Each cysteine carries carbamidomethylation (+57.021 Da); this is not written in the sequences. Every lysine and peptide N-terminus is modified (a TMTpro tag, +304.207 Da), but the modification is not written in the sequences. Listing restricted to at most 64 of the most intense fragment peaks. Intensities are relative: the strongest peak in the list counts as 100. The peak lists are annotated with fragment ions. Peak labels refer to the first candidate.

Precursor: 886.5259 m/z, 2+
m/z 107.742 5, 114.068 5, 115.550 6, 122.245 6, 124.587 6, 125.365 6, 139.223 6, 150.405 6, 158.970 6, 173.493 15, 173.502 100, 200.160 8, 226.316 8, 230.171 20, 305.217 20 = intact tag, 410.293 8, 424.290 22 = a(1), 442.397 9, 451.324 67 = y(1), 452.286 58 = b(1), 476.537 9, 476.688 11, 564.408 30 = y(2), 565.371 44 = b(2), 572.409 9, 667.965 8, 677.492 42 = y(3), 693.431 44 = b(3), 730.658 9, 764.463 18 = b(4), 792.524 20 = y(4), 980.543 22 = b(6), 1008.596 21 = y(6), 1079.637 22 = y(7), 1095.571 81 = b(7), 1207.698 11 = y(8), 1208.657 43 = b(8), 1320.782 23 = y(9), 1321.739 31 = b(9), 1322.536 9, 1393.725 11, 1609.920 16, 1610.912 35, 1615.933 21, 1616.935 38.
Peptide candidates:
1. FLQASEDLLK (prob. 0.99)
Theoretical neutral mass: 1771.0377 Da
Precursor mass error: -0.2 ppm
Explained intensity: 61%
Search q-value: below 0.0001

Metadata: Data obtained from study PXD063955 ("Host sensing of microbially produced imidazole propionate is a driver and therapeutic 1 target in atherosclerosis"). Species sampled: Mus musculus. Cleavage enzyme: trypsin. MS instrument: Orbitrap Fusion | fragmentation: HCD.